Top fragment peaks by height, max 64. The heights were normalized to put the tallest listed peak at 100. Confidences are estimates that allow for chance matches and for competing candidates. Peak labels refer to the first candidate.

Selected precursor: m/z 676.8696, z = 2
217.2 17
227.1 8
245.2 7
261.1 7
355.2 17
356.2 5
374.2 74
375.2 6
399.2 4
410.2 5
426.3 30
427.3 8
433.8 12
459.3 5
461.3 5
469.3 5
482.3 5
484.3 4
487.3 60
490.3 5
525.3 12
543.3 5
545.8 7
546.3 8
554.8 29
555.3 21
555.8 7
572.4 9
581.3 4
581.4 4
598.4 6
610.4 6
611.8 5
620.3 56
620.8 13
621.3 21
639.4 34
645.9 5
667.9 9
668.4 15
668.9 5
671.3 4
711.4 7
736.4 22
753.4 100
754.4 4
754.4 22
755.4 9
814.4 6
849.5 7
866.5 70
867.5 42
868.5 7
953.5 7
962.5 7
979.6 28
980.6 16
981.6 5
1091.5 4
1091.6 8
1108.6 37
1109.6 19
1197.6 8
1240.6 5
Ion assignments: {"355.2": "y3", "426.3": "y4", "525.3": "y5", "639.4": "y6", "753.4": "y7", "866.5": "y8", "433.8": "y8++", "979.6": "y9", "490.3": "y9++", "1108.6": "y10", "620.3": "y11++", "245.2": "b2", "374.2": "b3", "487.3": "b4", "1197.6": "b11", "736.4": "y7-NH3", "849.5": "y8-NH3", "962.5": "y9-NH3", "1091.6": "y10-NH3", "469.3": "b4-H2O", "217.2": "a2", "459.3": "a4", "572.4": "a5", "227.1": "y2 or b2-H2O", "554.8": "y10++ or b10-H2O++", "667.9": "parent-H2O++", "375.2": "b3 iso1", "427.3": "y4 iso1", "754.4": "y7 iso1", "867.5": "y8 iso1"}
Best match: IMELINNVAKAH
Estimated confidence: 99%
PTMs: none; Theoretical neutral mass: 1351.7282 Da; Mass error: -2.6 ppm; Bond coverage: 10 of 11; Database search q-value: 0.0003; Protein match: ATP synthase F(1) complex subunit beta, mitochondrial (ATP5F1B, P06576); Organism: Homo sapiens; Measured neutral mass: 1351.725 Da; Cleavage: one end was not made by the enzyme

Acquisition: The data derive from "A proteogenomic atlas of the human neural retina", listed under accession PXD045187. The sample was taken from Homo sapiens. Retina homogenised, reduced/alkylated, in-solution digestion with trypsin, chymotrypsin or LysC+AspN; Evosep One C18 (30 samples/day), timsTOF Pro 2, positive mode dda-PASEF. Recorded for this sample: material: neural retina; clinical group: healthy (no visual impairment). enzyme=chymotrypsin. The mass spectrometer used for acquisition was timsTOF Pro 2. Fragment tolerance: 0.5 m/z.